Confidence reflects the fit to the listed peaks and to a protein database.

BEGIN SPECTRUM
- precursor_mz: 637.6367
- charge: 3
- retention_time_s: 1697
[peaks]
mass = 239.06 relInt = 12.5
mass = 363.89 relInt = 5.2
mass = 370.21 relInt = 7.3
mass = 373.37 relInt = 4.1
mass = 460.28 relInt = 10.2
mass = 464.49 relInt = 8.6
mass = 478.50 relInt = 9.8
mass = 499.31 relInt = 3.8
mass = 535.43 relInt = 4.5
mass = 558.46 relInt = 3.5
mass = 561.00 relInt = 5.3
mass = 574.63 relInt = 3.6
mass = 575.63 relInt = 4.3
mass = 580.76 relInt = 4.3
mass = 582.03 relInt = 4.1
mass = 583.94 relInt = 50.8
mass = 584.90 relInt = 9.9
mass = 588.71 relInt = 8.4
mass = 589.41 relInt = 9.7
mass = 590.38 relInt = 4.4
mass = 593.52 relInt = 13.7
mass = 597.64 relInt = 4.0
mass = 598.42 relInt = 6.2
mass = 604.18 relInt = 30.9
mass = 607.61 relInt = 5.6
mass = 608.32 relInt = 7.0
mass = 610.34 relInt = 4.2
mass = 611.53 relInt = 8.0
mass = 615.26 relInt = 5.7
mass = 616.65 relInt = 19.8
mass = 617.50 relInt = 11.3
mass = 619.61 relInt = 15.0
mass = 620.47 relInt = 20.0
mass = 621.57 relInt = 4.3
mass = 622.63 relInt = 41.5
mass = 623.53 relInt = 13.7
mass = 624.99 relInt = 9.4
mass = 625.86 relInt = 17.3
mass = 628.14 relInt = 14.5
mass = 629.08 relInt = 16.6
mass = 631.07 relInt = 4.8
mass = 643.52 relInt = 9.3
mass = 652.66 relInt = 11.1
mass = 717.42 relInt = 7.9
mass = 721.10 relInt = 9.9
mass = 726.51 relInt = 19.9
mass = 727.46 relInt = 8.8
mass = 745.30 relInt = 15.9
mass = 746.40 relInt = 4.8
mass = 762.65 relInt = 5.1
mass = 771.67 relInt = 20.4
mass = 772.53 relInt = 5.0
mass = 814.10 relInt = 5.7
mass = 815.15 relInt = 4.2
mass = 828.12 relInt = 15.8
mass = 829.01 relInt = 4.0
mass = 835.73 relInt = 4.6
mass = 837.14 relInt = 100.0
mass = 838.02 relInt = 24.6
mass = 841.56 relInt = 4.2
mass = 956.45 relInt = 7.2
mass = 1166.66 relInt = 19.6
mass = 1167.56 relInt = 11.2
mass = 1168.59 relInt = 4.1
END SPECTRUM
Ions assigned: 460.28 -> y4, 589.41 -> y5 +E, 363.89 -> y6++ +H, 956.45 -> y8 +S[Formyl]D, 535.43 -> y9++ +I, 1166.66 -> y10 +P, 583.94 -> y10++, 721.10 -> y12++ +HH, 771.67 -> y13++ +T, 837.14 -> y14++ +M, 604.18 -> y15+++ +H, 239.06 -> b2 +TH, 370.21 -> b3 +M, 608.32 -> b5 +TH, 745.30 -> b6 +H, 593.52 -> b10++, 643.52 -> y11-H2O++, 828.12 -> y14-H2O++, 478.50 -> b8++ or y8++, 652.66 -> y11++ or b11-H2O++, 726.51 -> b12++ or y6, 590.38 -> y5 isotope, 746.40 -> b6 isotope, 1167.56 -> y10 isotope
Proposed sequence: THMTHHPIS[Formyl]DHEATLR, probable, 90%
Modifications: formylation on S9
Elemental formula: C80H123N27O26S
Precursor error: +1.5 ppm
Explained intensity: 53%
Bonds covered: 11 of 15
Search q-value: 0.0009

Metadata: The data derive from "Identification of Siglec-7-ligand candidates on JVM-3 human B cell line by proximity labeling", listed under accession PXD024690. The specimen is from Homo sapiens. Experimental condition: strain: JVM-3; material: cells; treatment: Siglec-7-Fc bait; extract: streptavidin pull-down of proximity-biotinylated proteins. The digestion used trypsin. Mass spectrometer: LTQ Orbitrap Elite. Fragmentation method: CID. Fragment m/z values are accurate only to about 0.5.